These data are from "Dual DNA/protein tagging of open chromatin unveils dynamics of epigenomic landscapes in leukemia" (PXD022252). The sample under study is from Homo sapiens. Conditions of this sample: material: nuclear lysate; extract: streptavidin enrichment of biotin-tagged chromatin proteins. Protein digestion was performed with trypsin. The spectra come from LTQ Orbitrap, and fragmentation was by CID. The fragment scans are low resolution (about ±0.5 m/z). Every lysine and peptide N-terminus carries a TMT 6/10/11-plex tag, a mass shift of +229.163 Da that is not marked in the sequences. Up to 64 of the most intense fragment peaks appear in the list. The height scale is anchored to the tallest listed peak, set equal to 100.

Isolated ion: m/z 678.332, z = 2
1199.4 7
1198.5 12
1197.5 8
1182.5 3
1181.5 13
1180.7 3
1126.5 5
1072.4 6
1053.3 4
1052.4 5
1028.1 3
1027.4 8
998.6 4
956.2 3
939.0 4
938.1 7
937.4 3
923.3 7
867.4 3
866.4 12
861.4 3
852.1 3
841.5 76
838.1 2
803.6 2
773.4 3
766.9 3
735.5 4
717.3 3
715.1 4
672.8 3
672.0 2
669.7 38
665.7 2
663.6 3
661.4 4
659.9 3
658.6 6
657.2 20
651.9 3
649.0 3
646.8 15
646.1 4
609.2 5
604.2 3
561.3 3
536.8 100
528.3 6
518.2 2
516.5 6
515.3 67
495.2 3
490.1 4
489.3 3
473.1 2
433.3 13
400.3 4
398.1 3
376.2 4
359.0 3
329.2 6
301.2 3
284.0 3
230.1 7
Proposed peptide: VADYGMWER (almost certain, 99%)
Calculated mass: 1354.6543 Da
From protein: Phosphorylase b kinase regulatory subunit alpha, liver isoform (PHKA2, P46019)
Residues whose order the peaks leave open: Y4-G5
Labelled peaks: 490.1 y3, 841.5 y6, 1027.4 y8, 329.2 b1, 400.3 b2, 515.3 b3, 735.5 b5, 866.4 b6, 1052.4 b7, 1181.5 b8, 473.1 y3-NH3, 604.2 y4-NH3, 717.3 b5-H2O, 301.2 a1, 516.5 b3 iso1, 867.4 b6 iso1, 1053.3 b7 iso1, 1182.5 b8 iso1